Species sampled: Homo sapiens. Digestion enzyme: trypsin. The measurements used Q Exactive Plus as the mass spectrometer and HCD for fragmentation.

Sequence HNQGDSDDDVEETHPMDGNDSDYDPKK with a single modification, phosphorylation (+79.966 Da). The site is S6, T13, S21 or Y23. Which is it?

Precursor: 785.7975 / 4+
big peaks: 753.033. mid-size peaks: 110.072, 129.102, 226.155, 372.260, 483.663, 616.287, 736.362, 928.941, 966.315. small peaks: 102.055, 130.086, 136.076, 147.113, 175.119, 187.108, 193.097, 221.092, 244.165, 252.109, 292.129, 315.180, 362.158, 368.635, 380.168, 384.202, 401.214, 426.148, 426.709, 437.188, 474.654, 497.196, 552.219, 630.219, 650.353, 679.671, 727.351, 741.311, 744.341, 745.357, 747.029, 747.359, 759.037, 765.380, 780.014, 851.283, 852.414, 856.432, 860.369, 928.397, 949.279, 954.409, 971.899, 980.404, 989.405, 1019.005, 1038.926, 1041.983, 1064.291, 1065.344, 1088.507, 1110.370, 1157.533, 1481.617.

Compatible with b8 at 949.279, y17^2 at 989.405 and b9 at 1064.291: S6. Not compatible: T13. S6 fits y7 at 852.414, y17^2 at 989.405 and b9 at 1064.291; the alternative, S21, fails to. On the basis of y7 at 852.414, y17^2 at 989.405 and b9 at 1064.291, the site that fits is S6, not Y23. Localized to S6: HNQGDS(ph)DDDVEETHPMDGNDSDYDPKK.

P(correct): 98%
Peak labels:
147.113  y1 +K
372.260  y3 +PK
650.353  y5 +YD
765.380  y6 +D
852.414  y7 +S
426.709  y7^2
1481.617  y13
741.311  y13^2
860.369  y15^2 +TH
989.405  y17^2 +EE
1038.926  y18^2 +V
252.109  b2 +HN
380.168  b3 +Q
437.188  b4 +G
552.219  b5 +D
949.279  b8 +S(ph)DD
1064.291  b9 +D
129.102  y1-18
130.086  y1-17
747.359  y6-18
980.404  y17-18^2
362.158  b3-18
368.635  b7-98^2
851.283  b8-98
426.148  b8-98^2
966.315  b9-98
483.663  b9-98^2
497.196  internal EETH
630.219  internal PMDGND
102.055  E immonium
110.072  H immonium
136.076  Y immonium